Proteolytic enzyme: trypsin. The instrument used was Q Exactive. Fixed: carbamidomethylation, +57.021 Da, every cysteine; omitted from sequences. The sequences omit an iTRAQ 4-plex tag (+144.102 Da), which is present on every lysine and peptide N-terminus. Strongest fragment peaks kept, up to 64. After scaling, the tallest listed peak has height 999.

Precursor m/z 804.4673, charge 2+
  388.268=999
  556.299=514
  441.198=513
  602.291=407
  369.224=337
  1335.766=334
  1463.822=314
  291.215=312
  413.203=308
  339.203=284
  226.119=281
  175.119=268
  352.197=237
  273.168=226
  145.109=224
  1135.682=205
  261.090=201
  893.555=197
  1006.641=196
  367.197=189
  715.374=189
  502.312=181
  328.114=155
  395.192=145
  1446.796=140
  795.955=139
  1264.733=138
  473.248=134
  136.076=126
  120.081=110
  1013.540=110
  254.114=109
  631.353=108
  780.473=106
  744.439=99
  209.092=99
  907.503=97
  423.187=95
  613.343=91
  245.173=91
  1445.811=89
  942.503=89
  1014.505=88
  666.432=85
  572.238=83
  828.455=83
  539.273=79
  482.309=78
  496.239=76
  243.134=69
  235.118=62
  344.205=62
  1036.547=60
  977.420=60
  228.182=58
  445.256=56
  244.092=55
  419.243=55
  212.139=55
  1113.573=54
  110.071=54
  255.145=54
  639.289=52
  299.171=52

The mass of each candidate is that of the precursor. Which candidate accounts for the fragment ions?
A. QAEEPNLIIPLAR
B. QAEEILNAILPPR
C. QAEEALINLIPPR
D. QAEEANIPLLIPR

Option B: QAEEILNAILPPR. How many b and y ions match? 9 for A, 18 for B, 12 for C and 9 for D.

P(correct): 0.99
Peak identities:
mz,ion
175.12,y1+
369.22,y3+
482.31,y4+
666.43,y6+
780.47,y7+
893.56,y8+
1006.64,y9+
1135.68,y10+
1264.73,y11+
1335.77,y12+
273.17,b1+
344.21,b2+
473.25,b3+
602.29,b4+
715.37,b5+
828.46,b6+
942.50,b7+
1013.54,b8+
255.15,y2-NH3+
352.20,y3-NH3+
245.17,a1+
445.26,a3+
795.96,precursor-NH3++
299.17,int LNA
145.11,tag ion